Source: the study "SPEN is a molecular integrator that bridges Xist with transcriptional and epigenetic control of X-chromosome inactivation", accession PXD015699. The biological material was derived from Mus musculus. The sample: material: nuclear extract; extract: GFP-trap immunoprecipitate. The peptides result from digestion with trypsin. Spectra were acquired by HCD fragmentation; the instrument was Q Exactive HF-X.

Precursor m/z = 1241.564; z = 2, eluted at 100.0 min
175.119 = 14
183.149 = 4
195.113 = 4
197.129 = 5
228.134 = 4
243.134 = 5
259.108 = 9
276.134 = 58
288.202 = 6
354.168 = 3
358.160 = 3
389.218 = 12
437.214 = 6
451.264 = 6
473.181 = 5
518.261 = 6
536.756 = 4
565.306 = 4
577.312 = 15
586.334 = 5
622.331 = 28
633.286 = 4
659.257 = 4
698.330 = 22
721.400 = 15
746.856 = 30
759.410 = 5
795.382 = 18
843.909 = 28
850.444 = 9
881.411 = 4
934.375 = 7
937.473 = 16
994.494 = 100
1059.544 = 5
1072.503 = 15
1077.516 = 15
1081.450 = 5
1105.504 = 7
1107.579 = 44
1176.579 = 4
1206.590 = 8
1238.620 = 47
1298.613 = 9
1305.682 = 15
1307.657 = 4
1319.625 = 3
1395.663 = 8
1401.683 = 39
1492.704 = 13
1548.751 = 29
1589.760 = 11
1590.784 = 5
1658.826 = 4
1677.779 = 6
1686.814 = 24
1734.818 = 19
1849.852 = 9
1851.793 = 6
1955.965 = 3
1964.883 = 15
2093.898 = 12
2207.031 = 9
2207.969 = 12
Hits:
1) FQLEDDGEFYMIGSEVGNYLR 99%
PTMs: none
Molecular formula: C111H160N26O37S
Residues whose order the peaks leave open: F1-Q2
Fragment annotation:
y1: 175.119
internal LE: 243.134
b2-NH3: 259.108
b2: 276.134
y2: 288.202
internal LED: 358.160
b3: 389.218
y3: 451.264
b4: 518.261
y4: 565.306
y5: 622.331
b5: 633.286
y6: 721.400
y7: 850.444
b8: 934.375
y8: 937.473
y9: 994.494
b9: 1081.450
y10: 1107.579
y11: 1238.620
y12: 1401.683
y13: 1548.751
y14: 1677.779
y15: 1734.818
y16: 1849.852
y17: 1964.883
y18: 2093.898